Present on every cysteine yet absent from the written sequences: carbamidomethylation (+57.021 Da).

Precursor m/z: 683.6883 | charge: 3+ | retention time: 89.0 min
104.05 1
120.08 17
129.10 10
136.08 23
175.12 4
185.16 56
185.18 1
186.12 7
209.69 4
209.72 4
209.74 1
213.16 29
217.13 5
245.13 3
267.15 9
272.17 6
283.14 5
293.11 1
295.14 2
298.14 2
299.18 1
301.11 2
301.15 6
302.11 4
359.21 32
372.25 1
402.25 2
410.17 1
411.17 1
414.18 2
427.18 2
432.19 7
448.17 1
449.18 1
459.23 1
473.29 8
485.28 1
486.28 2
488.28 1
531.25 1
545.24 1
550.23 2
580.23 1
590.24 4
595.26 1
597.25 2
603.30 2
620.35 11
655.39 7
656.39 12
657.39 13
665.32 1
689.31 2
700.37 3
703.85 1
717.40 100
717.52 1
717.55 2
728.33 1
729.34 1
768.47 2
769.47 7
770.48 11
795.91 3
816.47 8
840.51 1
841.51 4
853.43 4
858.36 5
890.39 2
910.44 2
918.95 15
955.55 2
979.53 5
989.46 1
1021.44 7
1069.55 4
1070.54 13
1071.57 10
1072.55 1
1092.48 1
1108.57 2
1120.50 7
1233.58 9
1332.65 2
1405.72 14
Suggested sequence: IVMN[Deamidated]GKPAEEYVPFANLR (0.99)
Formula: C93H145N23O27S
Calculated mass: 2048.0401 Da
Precursor mass error: +1.4 ppm
Matched intensity: 69%
Cleavages seen: 12 of 17
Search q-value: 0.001
Protein match: Small ribosomal subunit protein uS9 (rpsI, A0A3Q8CX02)
Position in protein: 28-45
Protein's organism: Liquorilactobacillus hordei
Fragment matches: {"717.40": "y6", "185.16": "a2", "359.21": "y6(2+)", "213.16": "b2", "136.08": "imm Y", "120.08": "imm F", "918.95": "y16(2+)", "1405.72": "y12", "1070.54": "b10", "620.35": "y5", "1233.58": "b11", "473.29": "y4", "816.47": "y7", "432.19": "int. MN[Deamidated]GK", "186.12": "int. GK", "301.15": "int. N[Deamidated]GK", "217.13": "int. PF-CO", "979.53": "y8", "175.12": "y1", "590.24": "int. PAEEY", "853.43": "y15(2+)", "700.37": "y6-NH3", "795.91": "y14(2+)", "245.13": "int. PF", "1332.65": "b12", "402.25": "y3", "689.31": "int. PAEEYV", "1108.57": "y9", "427.18": "int. PAEE", "298.14": "int. PAE", "910.44": "y16-NH3(2+)", "104.05": "imm M", "459.23": "b4", "293.11": "int. EY"}

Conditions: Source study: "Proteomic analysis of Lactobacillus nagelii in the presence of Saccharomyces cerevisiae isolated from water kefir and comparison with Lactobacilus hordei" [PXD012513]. Sample conditions: organism: Liquorilactobacillus hordei; strain: TMW 1.1822; material: whole culture cells; treatment: none (single culture); time: 10 hour; medium: water kefir medium. Cleavage enzyme: trypsin. MS2 spectra: HCD, acquired on Q Exactive HF.